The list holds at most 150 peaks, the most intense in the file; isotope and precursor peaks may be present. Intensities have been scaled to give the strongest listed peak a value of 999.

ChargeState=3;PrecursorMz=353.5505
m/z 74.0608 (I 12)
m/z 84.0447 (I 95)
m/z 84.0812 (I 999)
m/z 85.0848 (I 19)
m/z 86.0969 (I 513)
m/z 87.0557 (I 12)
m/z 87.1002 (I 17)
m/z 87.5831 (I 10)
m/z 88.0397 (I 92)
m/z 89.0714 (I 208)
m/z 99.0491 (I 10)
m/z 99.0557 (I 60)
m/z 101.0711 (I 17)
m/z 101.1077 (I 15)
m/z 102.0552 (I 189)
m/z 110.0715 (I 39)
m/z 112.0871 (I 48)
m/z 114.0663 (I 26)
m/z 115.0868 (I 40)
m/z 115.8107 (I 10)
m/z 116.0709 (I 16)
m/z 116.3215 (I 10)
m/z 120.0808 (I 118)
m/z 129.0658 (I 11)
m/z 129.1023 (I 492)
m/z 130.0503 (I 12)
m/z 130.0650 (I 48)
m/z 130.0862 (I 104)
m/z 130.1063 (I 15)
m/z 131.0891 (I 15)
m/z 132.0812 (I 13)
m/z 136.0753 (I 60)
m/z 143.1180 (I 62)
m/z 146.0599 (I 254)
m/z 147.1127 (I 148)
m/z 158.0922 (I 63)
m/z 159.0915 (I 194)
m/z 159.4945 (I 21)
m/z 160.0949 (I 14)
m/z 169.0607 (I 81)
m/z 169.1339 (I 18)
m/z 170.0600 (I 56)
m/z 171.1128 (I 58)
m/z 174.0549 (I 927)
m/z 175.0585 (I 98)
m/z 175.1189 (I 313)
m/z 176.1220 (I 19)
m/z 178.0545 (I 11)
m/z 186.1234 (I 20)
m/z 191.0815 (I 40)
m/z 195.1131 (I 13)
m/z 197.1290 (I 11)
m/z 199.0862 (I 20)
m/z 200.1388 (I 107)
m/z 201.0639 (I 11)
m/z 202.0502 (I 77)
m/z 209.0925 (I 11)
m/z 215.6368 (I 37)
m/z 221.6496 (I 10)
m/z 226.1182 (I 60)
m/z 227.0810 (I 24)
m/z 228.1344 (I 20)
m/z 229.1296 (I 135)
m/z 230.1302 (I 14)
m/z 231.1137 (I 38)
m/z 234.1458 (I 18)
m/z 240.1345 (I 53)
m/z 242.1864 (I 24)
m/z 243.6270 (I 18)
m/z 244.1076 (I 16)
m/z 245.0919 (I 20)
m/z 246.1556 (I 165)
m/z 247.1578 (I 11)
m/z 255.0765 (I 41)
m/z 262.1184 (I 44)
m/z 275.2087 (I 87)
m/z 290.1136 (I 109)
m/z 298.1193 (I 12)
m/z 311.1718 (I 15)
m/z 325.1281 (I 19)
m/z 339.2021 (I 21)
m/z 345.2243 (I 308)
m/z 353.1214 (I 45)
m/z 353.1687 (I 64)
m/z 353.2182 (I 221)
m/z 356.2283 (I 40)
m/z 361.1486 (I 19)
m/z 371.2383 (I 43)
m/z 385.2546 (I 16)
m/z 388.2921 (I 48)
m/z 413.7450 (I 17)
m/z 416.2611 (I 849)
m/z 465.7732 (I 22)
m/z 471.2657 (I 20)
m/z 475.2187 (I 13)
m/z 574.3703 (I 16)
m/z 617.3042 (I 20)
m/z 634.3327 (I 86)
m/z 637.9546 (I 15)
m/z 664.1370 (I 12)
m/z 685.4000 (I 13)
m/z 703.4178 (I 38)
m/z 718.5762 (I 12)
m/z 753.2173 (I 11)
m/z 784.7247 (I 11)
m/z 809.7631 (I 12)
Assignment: unassigned
Precursor neutral mass: 1057.630 Da

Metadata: The material is from Homo sapiens. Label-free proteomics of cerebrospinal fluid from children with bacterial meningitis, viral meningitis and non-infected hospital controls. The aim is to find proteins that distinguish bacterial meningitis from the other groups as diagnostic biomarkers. Recorded for this sample: material: cerebrospinal fluid. The enzyme used for digestion was trypsin. Analysis was carried out on Q Exactive. The peak lists were processed by MaxQuant, which moves fragments of known charge to their 1+ m/z.